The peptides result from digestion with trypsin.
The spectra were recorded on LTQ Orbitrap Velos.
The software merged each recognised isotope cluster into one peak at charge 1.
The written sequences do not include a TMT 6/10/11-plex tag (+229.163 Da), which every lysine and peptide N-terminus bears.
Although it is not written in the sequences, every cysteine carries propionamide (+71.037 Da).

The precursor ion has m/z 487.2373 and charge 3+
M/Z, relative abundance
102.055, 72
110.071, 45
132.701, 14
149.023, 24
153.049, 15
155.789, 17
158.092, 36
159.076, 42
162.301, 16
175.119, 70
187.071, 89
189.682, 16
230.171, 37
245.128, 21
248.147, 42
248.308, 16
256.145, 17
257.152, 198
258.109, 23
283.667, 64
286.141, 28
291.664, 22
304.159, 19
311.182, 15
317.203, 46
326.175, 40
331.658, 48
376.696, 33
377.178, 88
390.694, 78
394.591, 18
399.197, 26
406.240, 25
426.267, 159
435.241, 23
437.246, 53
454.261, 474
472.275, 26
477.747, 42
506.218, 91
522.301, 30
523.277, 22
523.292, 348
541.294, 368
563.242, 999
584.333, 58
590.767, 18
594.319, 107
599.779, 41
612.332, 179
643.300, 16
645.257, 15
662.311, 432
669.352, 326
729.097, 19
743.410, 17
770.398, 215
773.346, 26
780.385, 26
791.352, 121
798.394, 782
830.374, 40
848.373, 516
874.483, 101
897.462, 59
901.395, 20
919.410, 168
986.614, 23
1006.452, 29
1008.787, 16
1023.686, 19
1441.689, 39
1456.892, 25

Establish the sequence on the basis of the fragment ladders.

Neutral mass 1458.690 Da (precursor m/z 487.2373, 3+).

y series, read from the C-terminus, beginning at water plus a proton (19.018):
y1 175.119: +156.101 = R
y3 377.178: +202.059 = a gap consistent with A + M, or D + S
y4 506.218: +129.040 = E
y5 563.242: +57.024 = G
y6 662.311: +99.069 = V
y7 791.352: +129.041 = E
y8 848.373: +57.021 = G
y9 919.410: +71.037 = A
y10 1006.452: +87.042 = S
Final y -> MH+: 453.25 = a gap consistent with H + S, after taking off the terminal +229.16

Series: b; read from: N-terminus; start: a proton (1.007):
b1 317.203: +316.196 = S with the terminal +229.16
b2 454.261: +137.058 = H
b3 541.294: +87.033 = S
b4 612.332: +71.038 = A
b5 669.352: +57.020 = G
b6 798.394: +129.042 = E
b7 897.462: +99.068 = V

Together the steps give SHSAGEVGE[202.059]R, with each open stretch written as its mass.

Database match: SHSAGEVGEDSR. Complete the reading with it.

The gap of 202.059 is DS, calculated 202.059.
Calculated mass 1458.690 Da; observed 1458.690 Da.

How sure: secure
Marked peaks:
| m/z | ion |
|---|---|
| 563.242 | y5 |
| 798.394 | b6 |
| 848.373 | y8 |
| 454.261 | b2 |
| 662.311 | y6 |
| 541.294 | b3 |
| 669.352 | b5 |
| 770.398 | a6 |
| 612.332 | b4 |
| 919.410 | y9 |
| 426.267 | a2 |
| 791.352 | y7 |
| 594.319 | b4-H2O |
| 506.218 | y4 |
| 187.071 | int GE |
| 377.178 | y3 |
| 390.694 | b6-H2O^2 |
| 102.055 | Imm-E |
| 175.119 | y1 |
| 897.462 | b7 |
| 584.333 | a4 |
| 331.658 | y6^2 |
| 317.203 | b1 |
| 110.071 | Imm-H |
| 159.076 | int SA |
| 477.747 | b8^2 |
| 599.779 | b10^2 |
| 326.175 | b5-H2O^2 |
| 230.171 | whole tag |
| 158.092 | y1-NH3 |
| 1006.452 | y10 |
| 286.141 | int GEV |
| 773.346 | y7-H2O |
| 780.385 | b6-H2O |
| 258.109 | int AGE |
| 523.277 | b3-H2O |
| 901.395 | y9-H2O |
| 643.300 | b11^2 |